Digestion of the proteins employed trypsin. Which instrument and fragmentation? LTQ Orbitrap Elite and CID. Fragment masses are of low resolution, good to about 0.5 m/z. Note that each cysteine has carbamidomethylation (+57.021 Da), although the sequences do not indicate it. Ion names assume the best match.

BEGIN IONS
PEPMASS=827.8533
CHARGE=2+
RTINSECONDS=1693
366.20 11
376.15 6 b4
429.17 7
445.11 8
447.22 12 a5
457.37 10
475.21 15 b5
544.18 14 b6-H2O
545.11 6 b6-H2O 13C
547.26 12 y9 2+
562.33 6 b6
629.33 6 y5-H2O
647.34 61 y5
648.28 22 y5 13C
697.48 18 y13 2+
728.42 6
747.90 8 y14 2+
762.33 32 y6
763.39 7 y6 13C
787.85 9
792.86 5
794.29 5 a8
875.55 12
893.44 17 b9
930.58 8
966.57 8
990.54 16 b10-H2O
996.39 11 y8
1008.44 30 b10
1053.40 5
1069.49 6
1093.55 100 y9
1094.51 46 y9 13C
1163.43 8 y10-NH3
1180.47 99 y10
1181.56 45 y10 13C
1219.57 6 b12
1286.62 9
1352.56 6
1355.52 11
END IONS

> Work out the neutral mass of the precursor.
By the relation M = (m/z − 1.00728) × 2, M is 1653.692 Da.

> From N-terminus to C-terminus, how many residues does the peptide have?
15 amino acid residues.

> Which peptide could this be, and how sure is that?
CTGGVSPYADPNTCR
Match probability: 99%

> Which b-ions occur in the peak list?
b4, b5, b6, b9, b10 and b12.

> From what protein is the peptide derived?
Complement factor B (CFB, P00751), residues 682 to 696.